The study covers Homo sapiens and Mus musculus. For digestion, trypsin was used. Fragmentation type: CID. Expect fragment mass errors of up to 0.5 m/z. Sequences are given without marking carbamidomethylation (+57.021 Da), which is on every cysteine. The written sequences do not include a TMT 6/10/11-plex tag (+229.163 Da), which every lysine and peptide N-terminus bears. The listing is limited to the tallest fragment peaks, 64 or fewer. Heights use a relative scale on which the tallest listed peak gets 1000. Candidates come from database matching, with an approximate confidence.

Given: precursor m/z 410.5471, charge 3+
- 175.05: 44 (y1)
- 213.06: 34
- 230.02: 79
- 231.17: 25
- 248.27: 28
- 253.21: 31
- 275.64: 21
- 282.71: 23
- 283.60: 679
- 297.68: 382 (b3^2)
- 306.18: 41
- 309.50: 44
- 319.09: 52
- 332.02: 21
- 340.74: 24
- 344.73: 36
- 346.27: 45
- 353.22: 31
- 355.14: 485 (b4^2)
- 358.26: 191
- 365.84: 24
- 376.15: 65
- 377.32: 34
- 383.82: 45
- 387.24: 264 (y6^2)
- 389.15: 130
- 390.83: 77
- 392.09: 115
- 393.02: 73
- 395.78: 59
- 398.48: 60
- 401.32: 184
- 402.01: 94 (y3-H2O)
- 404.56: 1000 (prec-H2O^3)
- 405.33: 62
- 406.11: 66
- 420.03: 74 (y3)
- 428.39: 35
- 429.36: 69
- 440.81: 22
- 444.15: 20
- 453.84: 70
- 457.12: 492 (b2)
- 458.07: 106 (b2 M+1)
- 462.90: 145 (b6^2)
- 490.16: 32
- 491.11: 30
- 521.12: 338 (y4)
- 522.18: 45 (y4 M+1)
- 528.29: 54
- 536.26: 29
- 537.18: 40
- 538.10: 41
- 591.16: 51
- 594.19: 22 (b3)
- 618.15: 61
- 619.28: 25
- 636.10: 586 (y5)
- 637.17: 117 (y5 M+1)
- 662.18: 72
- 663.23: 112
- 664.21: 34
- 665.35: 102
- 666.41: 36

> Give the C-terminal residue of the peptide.
Arginine, written R.

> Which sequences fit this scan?
#1 QVHDTNMR: very strong

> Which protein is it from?
Synaptic vesicle glycoprotein 2A (SV2A, Q7L0J3, Homo sapiens), residues 376 to 383; the same sequence is also encoded elsewhere (other genes: 3).

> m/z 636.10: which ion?
The peak at m/z 636.10 comes from y5, that is, the last 5 residues (DTNMR), charge 1+.

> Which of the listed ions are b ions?
b2, b3, b4 and b6.